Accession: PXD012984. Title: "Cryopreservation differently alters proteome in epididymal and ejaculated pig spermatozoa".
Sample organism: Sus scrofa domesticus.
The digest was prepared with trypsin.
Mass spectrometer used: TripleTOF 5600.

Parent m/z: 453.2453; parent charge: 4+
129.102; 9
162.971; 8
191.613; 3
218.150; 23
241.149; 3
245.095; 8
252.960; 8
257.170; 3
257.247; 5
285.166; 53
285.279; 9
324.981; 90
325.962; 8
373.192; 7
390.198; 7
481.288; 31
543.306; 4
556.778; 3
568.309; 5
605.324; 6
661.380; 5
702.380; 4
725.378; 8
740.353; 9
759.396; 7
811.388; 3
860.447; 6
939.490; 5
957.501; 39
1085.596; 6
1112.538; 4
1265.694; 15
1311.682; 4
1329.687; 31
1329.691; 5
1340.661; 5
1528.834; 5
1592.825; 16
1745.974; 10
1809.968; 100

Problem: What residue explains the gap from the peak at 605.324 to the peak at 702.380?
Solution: The gap amounts to 97.056; the matching residue is proline (P) at residue mass 97.053.

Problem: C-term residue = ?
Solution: It is lysine (K).

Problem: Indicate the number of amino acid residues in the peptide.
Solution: It contains 17 residues.

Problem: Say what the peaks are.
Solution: y2 (218.150); y4 (390.198); y6 (605.324); y7 (702.380); y8 (759.396); y9 (860.447); y10 (957.501); y11 (1085.596); y11^2+ (543.306); y13 (1329.687); b2 (285.166); b3^2+ (191.613); b4 (481.288); b4^2+ (241.149); b6 (725.378); b15 (1592.825); y1-H2O (129.102); y10-H2O (939.490); y13-H2O (1311.682); b6-CH4SO (661.380); a2 (257.170); parent (1809.968); int(PM[+15.9949]) (245.095); int(PM[+15.9949]K) (373.192); int(PTGPSK) (568.309)

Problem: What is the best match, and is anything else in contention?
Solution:
1. RQPVPM[+15.9949]KPTGPSKGDAK (almost certain, 99%)

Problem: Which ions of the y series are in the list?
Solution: y2, y4, y6, y7, y8, y9, y10, y11 and y13.

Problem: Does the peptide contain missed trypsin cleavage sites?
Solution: missed=2; after R1 and K13.

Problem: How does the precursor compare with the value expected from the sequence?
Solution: The deviation from the calculated m/z of 453.2465 is -2.5 ppm.

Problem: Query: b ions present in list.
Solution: b2, b3, b4, b6 and b15.